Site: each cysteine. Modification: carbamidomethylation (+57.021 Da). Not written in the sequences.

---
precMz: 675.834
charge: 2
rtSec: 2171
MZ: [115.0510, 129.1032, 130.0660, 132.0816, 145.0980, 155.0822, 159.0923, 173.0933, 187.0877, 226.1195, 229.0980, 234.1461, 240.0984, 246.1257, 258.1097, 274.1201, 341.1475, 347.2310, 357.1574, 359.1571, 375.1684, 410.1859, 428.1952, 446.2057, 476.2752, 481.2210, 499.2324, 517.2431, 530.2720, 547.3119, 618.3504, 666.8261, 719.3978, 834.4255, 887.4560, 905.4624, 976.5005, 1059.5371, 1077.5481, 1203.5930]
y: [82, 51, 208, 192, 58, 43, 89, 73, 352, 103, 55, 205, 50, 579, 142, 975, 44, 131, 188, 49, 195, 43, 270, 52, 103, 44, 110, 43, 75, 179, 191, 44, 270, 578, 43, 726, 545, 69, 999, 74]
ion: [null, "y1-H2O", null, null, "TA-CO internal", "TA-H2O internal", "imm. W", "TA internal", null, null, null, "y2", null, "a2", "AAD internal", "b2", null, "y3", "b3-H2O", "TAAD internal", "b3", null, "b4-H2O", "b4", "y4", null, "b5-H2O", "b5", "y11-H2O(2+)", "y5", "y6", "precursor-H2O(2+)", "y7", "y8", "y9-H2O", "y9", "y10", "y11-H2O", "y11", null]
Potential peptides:
1. SWTAADTAAQ(deam)ISK | almost certain
Chemical formula: C58H91N15O22 | Explained intensity: 85% | Protein: HLA class I histocompatibility antigen, alpha chain G (HLA-G, P17693) | Residues: 156-168 | Species: Homo sapiens | Neutral mass: 1349.653 Da | Residues the ladder does not order: S1-W2, S12-K13

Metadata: Derived from Homo sapiens. Digestion enzyme: trypsin. Fragmented using HCD.